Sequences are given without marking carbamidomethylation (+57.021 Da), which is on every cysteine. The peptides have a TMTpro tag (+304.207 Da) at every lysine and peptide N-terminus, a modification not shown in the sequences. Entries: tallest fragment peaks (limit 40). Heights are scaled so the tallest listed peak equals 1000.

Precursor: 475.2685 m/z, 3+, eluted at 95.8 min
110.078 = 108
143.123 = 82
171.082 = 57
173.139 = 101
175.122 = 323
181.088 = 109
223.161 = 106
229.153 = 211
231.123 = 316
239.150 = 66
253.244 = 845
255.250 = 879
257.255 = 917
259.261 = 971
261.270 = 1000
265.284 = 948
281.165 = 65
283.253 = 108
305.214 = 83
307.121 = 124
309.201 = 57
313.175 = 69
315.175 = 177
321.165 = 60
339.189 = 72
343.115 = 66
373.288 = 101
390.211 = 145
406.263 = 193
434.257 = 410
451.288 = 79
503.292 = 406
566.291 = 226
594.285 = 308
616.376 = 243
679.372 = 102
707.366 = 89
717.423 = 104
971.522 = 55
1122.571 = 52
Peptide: ECLTLLSQR
Conf.: almost certain, 99%
Mods: only the fixed ones
Chemical formula: C54[13C]7H107N15[15N]2O19S
Calculated mass: 1422.7825 Da
Intensity explained: 25%
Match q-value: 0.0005
Observed mass: 1422.784 Da
Ions assigned:
110.078 = 108 [n/a]
143.123 = 82 [n/a]
171.082 = 57 [n/a]
173.139 = 101 [n/a]
175.122 = 323 [y1]
181.088 = 109 [n/a]
223.161 = 106 [n/a]
229.153 = 211 [n/a]
231.123 = 316 [n/a]
239.150 = 66 [n/a]
253.244 = 845 [n/a]
255.250 = 879 [n/a]
257.255 = 917 [n/a]
259.261 = 971 [n/a]
261.270 = 1000 [n/a]
265.284 = 948 [n/a]
281.165 = 65 [n/a]
283.253 = 108 [n/a]
305.214 = 83 [cleaved tag]
307.121 = 124 [n/a]
309.201 = 57 [n/a]
313.175 = 69 [n/a]
315.175 = 177 [n/a]
321.165 = 60 [n/a]
339.189 = 72 [n/a]
343.115 = 66 [n/a]
373.288 = 101 [n/a]
390.211 = 145 [y3]
406.263 = 193 [a1]
434.257 = 410 [b1]
451.288 = 79 [n/a]
503.292 = 406 [y4]
566.291 = 226 [a2]
594.285 = 308 [b2]
616.376 = 243 [y5]
679.372 = 102 [a3]
707.366 = 89 [b3]
717.423 = 104 [y6]
971.522 = 55 [n/a]
1122.571 = 52 [n/a]

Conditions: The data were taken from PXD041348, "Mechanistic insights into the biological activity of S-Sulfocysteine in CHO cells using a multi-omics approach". Sample organism: Cricetulus griseus. The protease used was trypsin. The data come from timsTOF Pro.